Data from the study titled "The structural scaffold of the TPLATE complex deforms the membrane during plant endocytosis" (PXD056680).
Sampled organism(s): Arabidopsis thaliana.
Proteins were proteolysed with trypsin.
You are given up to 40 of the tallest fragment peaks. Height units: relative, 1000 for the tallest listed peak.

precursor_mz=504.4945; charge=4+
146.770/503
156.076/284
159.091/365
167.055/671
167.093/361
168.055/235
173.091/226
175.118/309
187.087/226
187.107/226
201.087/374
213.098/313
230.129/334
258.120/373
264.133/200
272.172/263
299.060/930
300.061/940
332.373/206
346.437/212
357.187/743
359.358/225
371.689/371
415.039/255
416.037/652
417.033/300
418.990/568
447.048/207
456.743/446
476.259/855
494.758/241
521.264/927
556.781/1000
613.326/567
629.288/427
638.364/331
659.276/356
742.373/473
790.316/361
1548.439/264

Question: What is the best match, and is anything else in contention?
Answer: AWQDTGMLAEAVLHAHAHG
Assignment confidence: 99%
Also possible: none found

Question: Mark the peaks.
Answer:
imm(W): 159.091
y2: 213.098
a2: 230.129
b2: 258.120
y7++: 371.689
y9++: 456.743
y10++: 521.264
y11++: 556.781
y12++: 613.326
y6: 629.288
b6: 659.276
y7: 742.373
b7: 790.316